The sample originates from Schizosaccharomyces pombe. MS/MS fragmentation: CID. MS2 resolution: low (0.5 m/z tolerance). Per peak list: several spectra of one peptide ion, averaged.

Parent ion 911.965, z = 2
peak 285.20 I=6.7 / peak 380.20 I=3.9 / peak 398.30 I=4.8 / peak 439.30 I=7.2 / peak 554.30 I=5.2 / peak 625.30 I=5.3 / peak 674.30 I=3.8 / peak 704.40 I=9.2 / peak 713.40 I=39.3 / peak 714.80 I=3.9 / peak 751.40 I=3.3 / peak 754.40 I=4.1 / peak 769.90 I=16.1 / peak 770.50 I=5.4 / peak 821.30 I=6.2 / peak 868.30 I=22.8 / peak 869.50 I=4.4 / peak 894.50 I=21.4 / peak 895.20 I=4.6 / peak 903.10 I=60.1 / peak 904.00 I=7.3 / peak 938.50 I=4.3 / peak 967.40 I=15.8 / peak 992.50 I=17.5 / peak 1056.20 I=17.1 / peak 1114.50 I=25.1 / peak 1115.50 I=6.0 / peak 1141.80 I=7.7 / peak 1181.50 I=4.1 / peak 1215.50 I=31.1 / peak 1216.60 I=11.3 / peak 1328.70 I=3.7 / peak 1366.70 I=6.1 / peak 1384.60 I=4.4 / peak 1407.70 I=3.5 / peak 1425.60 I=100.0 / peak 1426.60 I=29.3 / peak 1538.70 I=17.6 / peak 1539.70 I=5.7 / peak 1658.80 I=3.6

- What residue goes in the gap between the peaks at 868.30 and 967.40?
  The residue mass of valine (V) is 99.07, which matches the gap of 99.10.

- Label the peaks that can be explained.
  285.20,b3
380.20,b4-H2O
398.30,b4
439.30,y3
554.30,y4
625.30,y5
704.40,y12-H2O++
713.40,y12++
754.40,y6
769.90,y13++
868.30,y7
903.10,parent-H2O++
938.50,b9-NH3
967.40,y8
1114.50,y9
1115.50,y9 13C
1181.50,b11-NH3
1215.50,y10
1216.60,y10 13C
1328.70,y11
1366.70,b13-H2O
1384.60,b13
1407.70,y12-H2O
1425.60,y12
1426.60,y12 13C
1538.70,y13
1539.70,y13 13C
1658.80,b15-H2O

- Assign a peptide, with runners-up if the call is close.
  QGVLPLTFVNEADYEK
Confidence: very strong

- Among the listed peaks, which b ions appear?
  b3, b4 and b13.

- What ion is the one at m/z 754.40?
  Peak at m/z 754.40, assigned y6: the last 6 residues (EADYEK), charge 1+.

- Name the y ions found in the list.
  y3, y4, y5, y6, y7, y8, y9, y10, y11, y12 and y13.